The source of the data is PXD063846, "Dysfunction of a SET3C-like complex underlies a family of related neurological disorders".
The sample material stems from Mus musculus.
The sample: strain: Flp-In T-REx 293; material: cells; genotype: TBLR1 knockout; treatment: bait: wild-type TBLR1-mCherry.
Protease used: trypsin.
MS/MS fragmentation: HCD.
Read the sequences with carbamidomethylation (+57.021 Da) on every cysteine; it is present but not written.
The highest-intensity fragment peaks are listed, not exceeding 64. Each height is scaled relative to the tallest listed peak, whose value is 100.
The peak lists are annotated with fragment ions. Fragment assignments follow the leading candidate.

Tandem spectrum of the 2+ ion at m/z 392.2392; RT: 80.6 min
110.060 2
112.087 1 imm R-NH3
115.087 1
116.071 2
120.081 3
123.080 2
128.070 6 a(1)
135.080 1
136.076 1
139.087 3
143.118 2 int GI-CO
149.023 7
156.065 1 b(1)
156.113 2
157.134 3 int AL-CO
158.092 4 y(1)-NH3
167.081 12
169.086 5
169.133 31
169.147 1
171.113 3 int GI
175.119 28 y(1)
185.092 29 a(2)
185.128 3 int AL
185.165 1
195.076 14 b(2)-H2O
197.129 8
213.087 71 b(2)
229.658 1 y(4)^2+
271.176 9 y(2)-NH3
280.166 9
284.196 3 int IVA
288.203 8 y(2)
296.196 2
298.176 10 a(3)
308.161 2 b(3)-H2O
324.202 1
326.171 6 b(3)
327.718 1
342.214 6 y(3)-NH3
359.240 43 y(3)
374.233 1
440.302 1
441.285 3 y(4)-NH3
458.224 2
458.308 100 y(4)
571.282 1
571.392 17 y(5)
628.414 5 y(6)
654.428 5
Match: [Delta:H(2)C(2)]-EGIVALR
Posterior probability: 85%
Other contenders: other [15%]
Mods: an acetaldehyde adduct on the N-terminus; Monoisotopic mass: 782.4650 Da; Error: -1.5 ppm; Intensity explained: 78%; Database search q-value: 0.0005